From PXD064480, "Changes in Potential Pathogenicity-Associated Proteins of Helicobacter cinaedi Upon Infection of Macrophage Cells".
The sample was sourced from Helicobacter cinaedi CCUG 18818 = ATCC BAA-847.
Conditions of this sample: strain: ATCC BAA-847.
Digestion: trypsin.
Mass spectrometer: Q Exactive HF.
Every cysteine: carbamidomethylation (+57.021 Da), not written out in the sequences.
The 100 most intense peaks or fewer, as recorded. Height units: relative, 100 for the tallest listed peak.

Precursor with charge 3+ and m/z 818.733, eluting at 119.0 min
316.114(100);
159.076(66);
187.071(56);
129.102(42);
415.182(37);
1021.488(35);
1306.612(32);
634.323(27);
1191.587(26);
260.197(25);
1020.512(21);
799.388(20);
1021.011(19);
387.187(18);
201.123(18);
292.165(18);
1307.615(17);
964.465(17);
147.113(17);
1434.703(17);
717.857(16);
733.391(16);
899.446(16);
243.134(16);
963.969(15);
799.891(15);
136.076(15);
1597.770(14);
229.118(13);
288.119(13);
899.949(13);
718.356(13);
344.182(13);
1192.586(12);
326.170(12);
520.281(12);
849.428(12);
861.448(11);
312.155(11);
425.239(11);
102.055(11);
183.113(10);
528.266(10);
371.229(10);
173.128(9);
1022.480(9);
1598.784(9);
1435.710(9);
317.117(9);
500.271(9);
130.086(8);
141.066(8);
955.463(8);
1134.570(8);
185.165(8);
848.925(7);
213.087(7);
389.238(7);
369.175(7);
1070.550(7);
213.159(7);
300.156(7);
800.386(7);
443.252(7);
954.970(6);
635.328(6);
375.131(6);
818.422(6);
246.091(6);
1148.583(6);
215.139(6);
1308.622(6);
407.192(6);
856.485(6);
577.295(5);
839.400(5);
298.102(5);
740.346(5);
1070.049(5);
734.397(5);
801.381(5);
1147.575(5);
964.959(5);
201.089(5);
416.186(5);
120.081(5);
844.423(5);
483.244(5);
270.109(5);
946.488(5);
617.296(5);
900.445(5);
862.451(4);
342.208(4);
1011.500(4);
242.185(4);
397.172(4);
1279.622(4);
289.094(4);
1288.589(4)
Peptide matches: {"N(deam)AEVLETVYKDGLCQVNMELK": "98%"}
Modified residues: deamidation on N1; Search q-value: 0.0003
Assigned peaks: b(3) at 316.11, a(2) at 159.08, b(2) at 187.07, y(1)-H2O at 129.10, b(4) at 415.18, y(8) at 1021.49, y(11) at 1306.61, y(5) at 634.32, y(10) at 1191.59, y(2) at 260.20, y(17)++ at 1020.51, y(13)++ at 799.39, y(17)++ M+1 at 1021.01, a(4) at 387.19, int(TV) at 201.12, int(YK) at 292.17, y(11) M+1 at 1307.62, y(16)++ M+1 at 964.47, y(1) at 147.11, y(12) at 1434.70, y(12)++ at 717.86, y(6) at 733.39, y(15)++ at 899.45, int(LE) at 243.13, y(16)++ at 963.97, y(13)++ M+1 at 799.89, immonium Y at 136.08, y(13) at 1597.77, int(EV) at 229.12, a(3) at 288.12, y(15)++ M+1 at 899.95, y(12)++ M+1 at 718.36, int(LET) at 344.18, y(10) M+1 at 1192.59, int(LET-H2O) at 326.17, y(4) at 520.28, y(14)++ M+1 at 849.43, y(7) at 861.45, immonium E at 102.06, int(TV-H2O) at 183.11, b(5) at 528.27, y(3)-H2O at 371.23, int(TV-CO) at 173.13, y(13) M+1 at 1598.78, y(12) M+1 at 1435.71, b(3) M+1 at 317.12, a(5) at 500.27, y(1)-NH3 at 130.09, y(9) at 1134.57, int(VL-CO) at 185.17, y(14)++ at 848.93, y(3) at 389.24, y(18)++ M+1 at 1070.55, int(VL) at 213.16, int(AEV) at 300.16, y(13)++ M+2 at 800.39, int(VLET) at 443.25, y(16)-H2O++ at 954.97, y(5) M+1 at 635.33, int(NME) at 375.13, int(NM) at 246.09, b(10) at 1148.58, int(LE-CO) at 215.14, y(11) M+2 at 1308.62, int(YKD) at 407.19, b(3)-H2O at 298.10, b(7)-H2O at 740.35, y(18)++ at 1070.05, y(6) M+1 at 734.40, y(16)++ M+2 at 964.96, int(AE) at 201.09, b(4) M+1 at 416.19, y(7)-NH3 at 844.42, y(5)-NH3 at 617.30, y(15)++ M+2 at 900.45, y(7) M+1 at 862.45, y(17)-H2O++ at 1011.50, y(2)-H2O at 242.19, b(4)-H2O at 397.17, int(CQ) at 289.09